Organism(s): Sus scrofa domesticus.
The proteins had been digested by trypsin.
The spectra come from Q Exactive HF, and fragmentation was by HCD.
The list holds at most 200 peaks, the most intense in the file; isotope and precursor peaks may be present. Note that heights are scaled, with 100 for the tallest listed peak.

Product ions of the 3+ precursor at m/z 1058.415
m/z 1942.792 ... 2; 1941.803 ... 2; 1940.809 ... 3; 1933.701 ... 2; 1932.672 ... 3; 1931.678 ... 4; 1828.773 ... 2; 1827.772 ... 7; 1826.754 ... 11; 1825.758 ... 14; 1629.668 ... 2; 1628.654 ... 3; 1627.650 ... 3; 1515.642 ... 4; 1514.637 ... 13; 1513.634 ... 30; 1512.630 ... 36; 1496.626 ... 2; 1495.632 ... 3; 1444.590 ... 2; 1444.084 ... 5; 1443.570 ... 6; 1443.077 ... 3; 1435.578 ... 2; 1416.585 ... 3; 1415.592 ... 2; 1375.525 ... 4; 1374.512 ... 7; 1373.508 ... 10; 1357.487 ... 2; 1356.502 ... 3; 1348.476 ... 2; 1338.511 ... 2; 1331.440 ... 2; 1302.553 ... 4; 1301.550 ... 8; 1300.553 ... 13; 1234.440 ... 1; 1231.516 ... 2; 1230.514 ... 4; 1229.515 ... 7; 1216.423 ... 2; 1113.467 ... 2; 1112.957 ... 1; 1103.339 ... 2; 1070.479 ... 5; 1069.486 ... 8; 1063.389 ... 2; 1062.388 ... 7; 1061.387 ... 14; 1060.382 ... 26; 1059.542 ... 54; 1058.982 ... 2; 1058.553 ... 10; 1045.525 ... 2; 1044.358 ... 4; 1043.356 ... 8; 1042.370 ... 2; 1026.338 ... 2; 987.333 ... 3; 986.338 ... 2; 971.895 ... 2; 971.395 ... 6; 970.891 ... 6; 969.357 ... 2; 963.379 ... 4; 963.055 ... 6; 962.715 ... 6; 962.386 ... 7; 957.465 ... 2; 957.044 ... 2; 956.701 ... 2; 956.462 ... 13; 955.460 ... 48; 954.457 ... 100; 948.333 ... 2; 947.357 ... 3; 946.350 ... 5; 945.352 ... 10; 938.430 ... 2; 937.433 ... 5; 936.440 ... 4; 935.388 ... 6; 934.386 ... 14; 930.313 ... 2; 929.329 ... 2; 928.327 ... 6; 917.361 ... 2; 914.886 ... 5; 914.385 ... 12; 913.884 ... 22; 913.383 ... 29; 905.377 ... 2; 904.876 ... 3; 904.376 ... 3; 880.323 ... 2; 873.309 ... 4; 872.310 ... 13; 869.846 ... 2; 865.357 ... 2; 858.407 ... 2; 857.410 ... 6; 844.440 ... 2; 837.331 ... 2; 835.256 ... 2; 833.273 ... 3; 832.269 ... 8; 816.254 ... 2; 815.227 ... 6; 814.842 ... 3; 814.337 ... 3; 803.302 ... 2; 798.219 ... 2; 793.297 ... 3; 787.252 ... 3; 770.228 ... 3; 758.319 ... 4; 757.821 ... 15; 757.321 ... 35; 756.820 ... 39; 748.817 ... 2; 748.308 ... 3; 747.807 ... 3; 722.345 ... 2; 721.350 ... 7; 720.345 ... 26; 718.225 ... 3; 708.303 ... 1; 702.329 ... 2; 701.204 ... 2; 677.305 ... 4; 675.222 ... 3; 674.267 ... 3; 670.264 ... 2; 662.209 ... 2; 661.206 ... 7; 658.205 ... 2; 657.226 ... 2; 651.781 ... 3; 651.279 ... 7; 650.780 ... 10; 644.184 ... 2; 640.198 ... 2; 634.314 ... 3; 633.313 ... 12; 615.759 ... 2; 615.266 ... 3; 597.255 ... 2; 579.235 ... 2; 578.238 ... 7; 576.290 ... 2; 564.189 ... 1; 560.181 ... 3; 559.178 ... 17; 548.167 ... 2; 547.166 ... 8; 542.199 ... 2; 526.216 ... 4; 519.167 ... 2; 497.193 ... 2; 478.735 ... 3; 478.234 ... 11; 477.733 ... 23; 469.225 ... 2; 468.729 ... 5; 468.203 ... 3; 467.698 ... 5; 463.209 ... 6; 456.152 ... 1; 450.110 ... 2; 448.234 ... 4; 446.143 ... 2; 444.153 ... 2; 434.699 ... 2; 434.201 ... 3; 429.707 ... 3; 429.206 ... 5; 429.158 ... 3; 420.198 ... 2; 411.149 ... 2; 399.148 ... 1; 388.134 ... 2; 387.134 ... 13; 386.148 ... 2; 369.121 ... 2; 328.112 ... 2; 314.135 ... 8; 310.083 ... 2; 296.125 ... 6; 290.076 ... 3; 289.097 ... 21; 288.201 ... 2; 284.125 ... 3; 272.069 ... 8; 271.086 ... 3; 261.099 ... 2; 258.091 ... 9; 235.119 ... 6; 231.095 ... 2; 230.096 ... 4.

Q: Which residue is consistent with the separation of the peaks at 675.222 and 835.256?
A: They sit 160.034 apart, and that matches cysteine (C) with carbamidomethylation (residue mass 160.031).

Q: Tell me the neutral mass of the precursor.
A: That works out to 3172.223 Da: (m/z − 1.00728) × 3.

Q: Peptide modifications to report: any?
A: Yes. Modification entry: carbamidomethylation on C1, carbamidomethylation on C4, carbamidomethylation on C6, carbamidomethylation on C18 and carbamidomethylation on C25.

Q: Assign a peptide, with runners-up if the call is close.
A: C[Carbamidomethyl]QPC[Carbamidomethyl]EC[Carbamidomethyl]NGNIDPTDPDAC[Carbamidomethyl]DPHSGQC[Carbamidomethyl]LR (99%)

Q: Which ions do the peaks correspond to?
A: y8 (954.457), y8 13C (955.460), y13 2+ (756.820), y13 (1512.630), y13 2+ 13C (757.321), y13 13C (1513.634), y16 2+ (913.383), y6 (720.345), y8 2+ (477.733), y16 2+ 13C (913.884), b2 (289.097), internal PDAC[Carbamidomethyl]D (559.178), y13 2+ 13C2 (757.821), y16 (1825.758), internal PC[Carbamidomethyl]E (387.134), y13 13C2 (1514.637), y8 13C2 (956.462), y11 (1300.553), y5 (633.313), y16 2+ 13C2 (914.385), y8 2+ 13C (478.234), y16 13C (1826.754), y11 2+ (650.780), internal PC[Carbamidomethyl] (258.091), internal DPT (314.135), y11 13C (1301.550), b2-NH3 (272.069), internal PC[Carbamidomethyl]EC[Carbamidomethyl] (547.166), y9 (1069.486), y6 13C (721.350), y10 (1229.515), y16 13C2 (1827.772), y11 2+ 13C (651.279), internal PC[Carbamidomethyl]EC[Carbamidomethyl]N (661.206), y17-NH3 2+ (962.386), y17 2+ 13C (971.395), y17 2+ (970.891), internal PH (235.119), internal DPT-H2O (296.125), y7 (857.410), y25 2+ 13C (1443.570), y16 2+ 13C3 (914.886), y8-NH3 (937.433), y7 2+ (429.206), y25 2+ 13C2 (1444.084), y8-H2O 2+ (468.729), y3 (448.234), internal PC[Carbamidomethyl]-CO (230.096), y8-H2O (936.440), internal PTDPD (526.216), y13 2+ 13C3 (758.319), y10 13C (1230.514), y13 13C3 (1515.642), y11 13C2 (1302.553), y14 2+ (814.337), internal PDAC[Carbamidomethyl]D 13C (560.181), y5 13C (634.314), internal PC[Carbamidomethyl]EC[Carbamidomethyl]NG (718.225), b5 (675.222), y8 2+ 13C2 (478.735), y14 2+ 13C (814.842), y14 (1627.650), y13-H2O 2+ (747.807), y14 13C (1628.654), y12 13C (1416.585), y7 2+ 13C (429.707), internal PDA (284.125), y25 2+ (1443.077), b2-H2O (271.086), y10 2+ (615.266), y16-H2O 2+ (904.376), y16-H2O 2+ 13C (904.876), y11 2+ 13C2 (651.781), y13-H2O 2+ 13C (748.308), y16 13C3 (1828.773), y25 2+ 13C3 (1444.590), b10-NH3 (1216.423), y16-H2O 2+ 13C2 (905.377), y12 (1415.592), y4 (576.290), b11-NH3 (1331.440), y17 2+ 13C2 (971.895), internal PC[Carbamidomethyl]EC[Carbamidomethyl]N 13C (662.209), internal PC[Carbamidomethyl]EC[Carbamidomethyl] 13C (548.167), y6-H2O (702.329), internal PTDPDA (597.255), y2 (288.201), b3 (386.148), internal PDAC[Carbamidomethyl] (444.153), b6 (835.256), internal C[Carbamidomethyl]NGN (446.143), internal PC[Carbamidomethyl]E 13C (388.134), y8-NH3 13C (938.430), y10 13C2 (1231.516), a2 (261.099), internal C[Carbamidomethyl]EC[Carbamidomethyl] (450.110), b9-NH3 (1103.339), internal DPD (328.112), y8 13C3 (957.465), y7-H2O 2+ (420.198), y7 13C (858.407), b3-NH3 (369.121), y14 13C2 (1629.668), b11 (1348.476), internal DPDA (399.148)

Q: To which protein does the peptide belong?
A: Laminin subunit beta-2 (LAMB2, A0A8D0Q8X1), residues 1071 to 1097 (shared; other genes: 13).